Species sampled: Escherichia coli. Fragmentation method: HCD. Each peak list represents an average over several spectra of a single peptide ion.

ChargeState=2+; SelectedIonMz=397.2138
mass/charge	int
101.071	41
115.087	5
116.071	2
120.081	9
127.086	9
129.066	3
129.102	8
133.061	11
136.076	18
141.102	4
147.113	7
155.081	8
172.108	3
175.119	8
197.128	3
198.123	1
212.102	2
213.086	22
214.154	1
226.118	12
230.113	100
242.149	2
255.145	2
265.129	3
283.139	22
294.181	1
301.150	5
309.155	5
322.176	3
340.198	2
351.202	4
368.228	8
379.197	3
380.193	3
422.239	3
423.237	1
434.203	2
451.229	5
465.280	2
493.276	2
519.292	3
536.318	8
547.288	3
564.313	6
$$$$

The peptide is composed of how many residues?
Peptide length = 8 residues.

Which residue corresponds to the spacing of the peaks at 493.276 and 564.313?
With a residue mass of 71.037, alanine (A) matches the gap of 71.037.

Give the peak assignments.
y1 +N: 133.061
y2 +P: 230.113
y3 +A: 301.150
b2 +GP: 155.081
b3 +Q: 283.139
b5 +LP: 493.276
b6 +A: 564.313
y2-18: 212.102
y2-17: 213.086
y4-18: 380.193
b3-18: 265.129
b4-17: 379.197
b6-17: 547.288
a2: 127.086
a3: 255.145
a5: 465.280
a6: 536.318
internal PQ-28: 198.123
internal QL-28: 214.154
internal PQ: 226.118
internal QL: 242.149
Imm-Q: 101.071

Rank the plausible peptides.
GPQLPAPN (prob. 0.99)